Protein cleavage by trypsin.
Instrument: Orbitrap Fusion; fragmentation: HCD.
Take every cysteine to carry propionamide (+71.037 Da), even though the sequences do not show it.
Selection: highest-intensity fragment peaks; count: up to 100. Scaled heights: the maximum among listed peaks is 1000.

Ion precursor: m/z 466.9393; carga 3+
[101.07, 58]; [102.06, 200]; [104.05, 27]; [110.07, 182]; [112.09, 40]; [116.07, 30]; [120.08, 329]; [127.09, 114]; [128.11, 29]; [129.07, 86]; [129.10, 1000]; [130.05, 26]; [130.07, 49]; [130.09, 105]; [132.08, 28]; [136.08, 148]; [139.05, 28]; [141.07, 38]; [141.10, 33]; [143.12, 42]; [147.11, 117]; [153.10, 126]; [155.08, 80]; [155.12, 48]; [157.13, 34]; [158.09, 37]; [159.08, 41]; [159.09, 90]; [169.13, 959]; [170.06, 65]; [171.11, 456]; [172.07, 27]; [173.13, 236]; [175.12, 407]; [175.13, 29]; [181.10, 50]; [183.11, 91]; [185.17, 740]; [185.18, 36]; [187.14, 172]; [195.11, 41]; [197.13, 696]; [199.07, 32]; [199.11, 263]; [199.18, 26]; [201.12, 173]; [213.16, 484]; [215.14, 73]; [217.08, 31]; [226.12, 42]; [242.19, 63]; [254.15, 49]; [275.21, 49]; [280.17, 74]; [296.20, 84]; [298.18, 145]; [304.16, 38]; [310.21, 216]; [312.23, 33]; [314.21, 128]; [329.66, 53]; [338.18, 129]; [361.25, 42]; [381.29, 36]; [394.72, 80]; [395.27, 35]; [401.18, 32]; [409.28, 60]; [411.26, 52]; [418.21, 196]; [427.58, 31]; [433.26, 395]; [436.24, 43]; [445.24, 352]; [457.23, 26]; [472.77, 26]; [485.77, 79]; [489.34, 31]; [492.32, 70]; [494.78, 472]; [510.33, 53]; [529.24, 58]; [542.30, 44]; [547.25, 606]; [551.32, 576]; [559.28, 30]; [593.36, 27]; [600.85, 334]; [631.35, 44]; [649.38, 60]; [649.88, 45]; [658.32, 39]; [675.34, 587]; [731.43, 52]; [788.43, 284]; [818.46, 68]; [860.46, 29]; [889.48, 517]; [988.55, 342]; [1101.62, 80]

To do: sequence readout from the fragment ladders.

A neutral mass of 1397.796 Da follows from the precursor at m/z 466.9393 with charge 3+.

Start at 19.018 (water plus a proton) and follow the y series from the C-terminus:
y1 175.12: +156.10 = R
y2 304.16: +129.04 = E
y3 418.21: +114.05 = N
y4 547.25: +129.04 = E
y5 675.34: +128.09 = K
y6 788.43: +113.09 = L/I
y7 889.48: +101.05 = T
y8 988.55: +99.07 = V
y9 1101.62: +113.07 = L/I
From the last y ion to the whole peptide (MH+): 297.18 = residues left unassigned

The b ladder begins at 1.007 (a proton) and is read from the N-terminus:
b2 199.11: +198.10 = possibly P + T (order not shown)
b3 298.18: +99.07 = V
b4 411.26: +113.08 = L/I
b5 510.33: +99.07 = V

So far the sequence reads <198.10>VLVTLKENER, with masses in place of the unread parts. L = Leu or Ile.

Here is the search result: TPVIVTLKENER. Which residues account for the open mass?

TP accounts for the 198.10 gap (calc. 198.100).
The whole peptide comes to 1397.788 Da, against 1397.796 measured.

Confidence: 99%
Fragment annotation:
175.12,y1
304.16,y2
418.21,y3
547.25,y4
675.34,y5
338.18,y5++
788.43,y6
394.72,y6++
889.48,y7
445.24,y7++
988.55,y8
494.78,y8++
1101.62,y9
551.32,y9++
600.85,y10++
649.38,y11++
433.26,y11+++
199.11,b2
298.18,b3
411.26,b4
510.33,b5
158.09,y1-NH3
401.18,y3-NH3
529.24,y4-H2O
658.32,y5-NH3
329.66,y5-NH3++
436.24,y7-H2O++
485.77,y8-H2O++
181.10,b2-H2O
280.17,b3-H2O
492.32,b5-H2O
171.11,a2
169.13,internal PV-CO
173.13,internal VT-CO
183.11,internal VT-H2O
185.17,internal VI-CO
187.14,internal TL-CO
197.13,internal PV
201.12,internal VT
213.16,internal VI
215.14,internal TL
242.19,internal LK
296.20,internal IVT-H2O
310.21,internal PVI
312.23,internal VIV
314.21,internal IVT
409.28,internal PVIV
102.06,imm. E
112.09,imm. R-NH3